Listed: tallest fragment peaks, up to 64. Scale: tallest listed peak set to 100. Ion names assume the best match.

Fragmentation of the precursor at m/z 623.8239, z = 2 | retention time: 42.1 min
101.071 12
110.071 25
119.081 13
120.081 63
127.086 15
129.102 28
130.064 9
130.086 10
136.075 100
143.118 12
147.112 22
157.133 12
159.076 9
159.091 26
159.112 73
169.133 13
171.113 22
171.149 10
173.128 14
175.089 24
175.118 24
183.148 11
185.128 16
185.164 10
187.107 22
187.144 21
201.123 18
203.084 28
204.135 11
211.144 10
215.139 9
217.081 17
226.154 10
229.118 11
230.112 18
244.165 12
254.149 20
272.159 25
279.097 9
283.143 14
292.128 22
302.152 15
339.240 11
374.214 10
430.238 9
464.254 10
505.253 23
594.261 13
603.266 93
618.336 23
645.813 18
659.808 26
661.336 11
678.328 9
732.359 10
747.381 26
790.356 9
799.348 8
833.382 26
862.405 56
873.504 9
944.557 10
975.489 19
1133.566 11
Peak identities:
* 862.41 = y7
* 747.38 = y6
* 272.16 = b3
* 175.12 = y1
* 505.25 = y4
* 618.34 = y5
* 171.11 = b2
* 254.15 = b3-18
* 975.49 = y8
* 244.17 = a3
* 143.12 = a2
* 101.07 = immonium Q
* 1133.57 = y10
* 374.21 = y3
Likeliest peptide: LGTLDELMQAR
Confidence in the match: 99%
Could also be: none
Calculated monoisotopic mass: 1245.6387 Da; Matched intensity: 23%; Cleavages seen: 9 of 10; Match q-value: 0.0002; Order not fixed by the main ion series: Q9-A10

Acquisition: organism=Arabidopsis thaliana. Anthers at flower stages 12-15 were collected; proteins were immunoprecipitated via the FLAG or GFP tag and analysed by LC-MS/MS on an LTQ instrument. Recorded for this sample: material: anthers; time: flower stage 12-15; genotype: wild type; extract: anti-FLAG immunoprecipitation. Enzyme: trypsin. The fragmentation method was HCD, and the measurements were made on LTQ.